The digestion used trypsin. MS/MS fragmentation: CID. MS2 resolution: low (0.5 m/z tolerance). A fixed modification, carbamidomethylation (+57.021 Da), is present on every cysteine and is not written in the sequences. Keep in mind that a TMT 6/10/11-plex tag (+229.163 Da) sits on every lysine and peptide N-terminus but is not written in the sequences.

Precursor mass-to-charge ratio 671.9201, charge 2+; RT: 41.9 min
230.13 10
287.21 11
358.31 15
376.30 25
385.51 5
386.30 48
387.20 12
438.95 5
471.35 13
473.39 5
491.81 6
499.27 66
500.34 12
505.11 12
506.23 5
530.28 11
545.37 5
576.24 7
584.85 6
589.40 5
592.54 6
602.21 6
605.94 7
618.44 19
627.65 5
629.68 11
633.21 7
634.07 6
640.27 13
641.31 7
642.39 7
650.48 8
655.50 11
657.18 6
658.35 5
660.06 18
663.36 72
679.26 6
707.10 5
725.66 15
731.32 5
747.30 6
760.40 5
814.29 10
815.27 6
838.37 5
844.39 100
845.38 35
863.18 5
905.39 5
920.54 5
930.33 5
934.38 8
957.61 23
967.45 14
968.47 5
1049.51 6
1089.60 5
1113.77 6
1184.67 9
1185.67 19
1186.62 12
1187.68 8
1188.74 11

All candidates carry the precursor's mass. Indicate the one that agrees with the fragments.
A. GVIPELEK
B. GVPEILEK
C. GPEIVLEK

A; GVIPELEK. Matching the b and y ions to the spectrum gives 12 for A, 10 for B and 7 for C.

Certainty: near certain, 99%
Matched peaks: y1 (376.30), y2 (505.11), y3 (618.44), y5 (844.39), y6 (957.61), b1 (287.21), b2 (386.30), b3 (499.27), b5 (725.66), b6 (838.37), b7 (967.45), a3 (471.35), a2 or y1-H2O (358.31), p-H2O^2+ (663.36), b2 M+1 (387.20), b3 M+1 (500.34), y2 M+1 (506.23), y5 M+1 (845.38), b7 M+1 (968.47)